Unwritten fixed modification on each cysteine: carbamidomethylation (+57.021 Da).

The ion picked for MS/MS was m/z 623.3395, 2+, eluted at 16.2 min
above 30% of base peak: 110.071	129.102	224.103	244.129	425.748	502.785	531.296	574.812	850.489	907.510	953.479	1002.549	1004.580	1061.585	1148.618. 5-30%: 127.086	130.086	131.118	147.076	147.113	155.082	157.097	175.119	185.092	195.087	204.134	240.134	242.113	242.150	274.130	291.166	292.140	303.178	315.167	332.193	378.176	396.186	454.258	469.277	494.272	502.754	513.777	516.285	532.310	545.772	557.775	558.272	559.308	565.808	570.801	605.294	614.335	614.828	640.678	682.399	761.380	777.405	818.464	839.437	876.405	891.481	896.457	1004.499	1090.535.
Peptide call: PSGPGPAGRPKPQ
Estimated probability: 99%
Mods: none; Precursor error: +1.5 ppm; Matched intensity: 56%; Species: Homo sapiens; Precursor neutral mass: 1244.664 Da
Peak identities:
* 127.09 = int GP-CO
* 147.08 = y1+
* 155.08 = int GP
* 157.10 = a2+
* 185.09 = b2+
* 224.10 = b3-H2O+
* 242.11 = b3+
* 244.13 = y2+
* 378.18 = b5-H2O+
* 396.19 = b5+
* 425.75 = y8++
* 454.26 = y9++
* 469.28 = y4+
* 494.27 = y10-NH3++
* 502.79 = y10++
* 531.30 = y11++
* 565.81 = y12-H2O++
* 574.81 = y12++
* 614.34 = p-H2O++
* 614.83 = p-NH3++
* 682.40 = y6+
* 777.41 = b9+
* 850.49 = y8+
* 907.51 = y9+
* 1002.55 = b11+
* 1061.59 = y11+
* 1148.62 = y12+

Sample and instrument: Origin (species): Homo sapiens. Tandem mass spectra were obtained by HCD.